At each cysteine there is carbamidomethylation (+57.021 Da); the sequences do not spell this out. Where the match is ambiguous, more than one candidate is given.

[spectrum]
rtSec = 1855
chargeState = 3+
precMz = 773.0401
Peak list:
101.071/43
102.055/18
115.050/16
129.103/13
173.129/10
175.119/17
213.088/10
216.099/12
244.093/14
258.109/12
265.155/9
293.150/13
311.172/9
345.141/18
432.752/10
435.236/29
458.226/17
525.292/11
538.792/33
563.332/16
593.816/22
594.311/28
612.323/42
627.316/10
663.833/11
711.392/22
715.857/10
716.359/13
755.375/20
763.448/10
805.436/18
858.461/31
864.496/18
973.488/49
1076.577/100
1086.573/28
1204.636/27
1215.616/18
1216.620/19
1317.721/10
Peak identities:
y_1 +R: 175.12
y_3 +PY: 435.24
y_4 +K: 563.33
y_6 +SI: 763.45
y_7 +T: 864.50
y_7 2+: 432.75
y_9 +PD: 1076.58
y_9 2+: 538.79
y_10 +Q: 1204.64
y_11 +I: 1317.72
b_2 +GG: 115.05
b_3 +E: 244.09
b_4 +T: 345.14
y_10-H2O 2+: 593.82
y_10-NH3 2+: 594.31
a_3: 216.10
int(PD): 213.09
imm. Q: 101.07
imm. E: 102.06
Top hit: GGETSEM[Dioxidation]YLIQPDTSIKPYR, probability 85%
Modified residues: dioxidation on M7 | Molecular formula: C100H157N25O36S | Precursor error: +1.8 ppm | Intensity explained: 54% | Source protein: Fibrinogen beta chain (Fgb, Q8K0E8) | Neutral mass: 2316.098 Da | Residues whose order the peaks leave open: S5-L9, P12-D13, S15-I16, P18-Y19

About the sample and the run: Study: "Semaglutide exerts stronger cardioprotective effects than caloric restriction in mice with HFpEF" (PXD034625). Sample source (organism): Mus musculus. Sample conditions: material: blood plasma. Digestion: trypsin. Fragmentation type: HCD.